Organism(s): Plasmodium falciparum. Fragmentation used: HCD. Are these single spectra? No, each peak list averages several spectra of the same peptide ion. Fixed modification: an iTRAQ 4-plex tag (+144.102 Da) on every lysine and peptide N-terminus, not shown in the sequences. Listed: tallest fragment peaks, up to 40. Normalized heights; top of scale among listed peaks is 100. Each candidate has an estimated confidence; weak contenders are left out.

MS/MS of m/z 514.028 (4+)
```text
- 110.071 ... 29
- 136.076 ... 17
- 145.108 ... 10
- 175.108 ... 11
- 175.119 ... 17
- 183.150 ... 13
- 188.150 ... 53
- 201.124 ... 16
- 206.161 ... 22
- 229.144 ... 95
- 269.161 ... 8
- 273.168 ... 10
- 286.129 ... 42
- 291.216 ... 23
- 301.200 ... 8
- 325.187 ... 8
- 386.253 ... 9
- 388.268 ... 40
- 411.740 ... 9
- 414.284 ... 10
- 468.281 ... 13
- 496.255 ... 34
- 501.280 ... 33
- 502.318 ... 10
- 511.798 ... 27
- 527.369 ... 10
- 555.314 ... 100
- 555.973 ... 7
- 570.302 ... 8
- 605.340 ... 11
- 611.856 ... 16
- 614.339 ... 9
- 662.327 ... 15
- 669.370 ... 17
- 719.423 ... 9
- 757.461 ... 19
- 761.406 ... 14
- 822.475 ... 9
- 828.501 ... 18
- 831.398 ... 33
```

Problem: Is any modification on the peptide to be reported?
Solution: No.

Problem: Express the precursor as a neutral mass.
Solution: 2052.083 Da, found by subtracting 1.00728 from the m/z and multiplying the difference by 4.

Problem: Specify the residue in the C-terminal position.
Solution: R, that is, arginine.

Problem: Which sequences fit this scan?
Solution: QLDSQDISSLNNFKR, 99%

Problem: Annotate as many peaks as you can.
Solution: 555.314 y8^2+, 831.398 b6, 501.280 b3, 511.798 y7^2+, 669.370 y10^2+, 175.119 y1, 611.856 y9^2+, 468.281 y6^2+, 145.108 whole tag, 273.168 b1, 386.253 b2, 411.740 y5^2+, 822.475 y5, 570.302 b4-H2O